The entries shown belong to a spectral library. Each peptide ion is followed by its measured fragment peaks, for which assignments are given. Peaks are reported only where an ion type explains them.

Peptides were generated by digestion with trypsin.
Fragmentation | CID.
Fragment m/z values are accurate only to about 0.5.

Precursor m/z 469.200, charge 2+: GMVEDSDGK
161.05 [84] = a2+
189.03 [193] = b2+
288.11 [142] = b3+
319.24 [11] = y3+
375.20 [516] = y7++
406.21 [42] = y4+
417.21 [77] = b4+
440.89 [27] = y8++
460.30 [131] = prec-H2O++
521.27 [197] = y5+
522.30 [16] = y5+ M+1
532.27 [33] = b5+
632.31 [26] = y6-H2O+
650.32 [759] = y6+
651.34 [82] = y6+ M+1
734.35 [30] = b7+
749.38 [999] = y7+
750.41 [118] = y7+ M+1
Reliability: 99%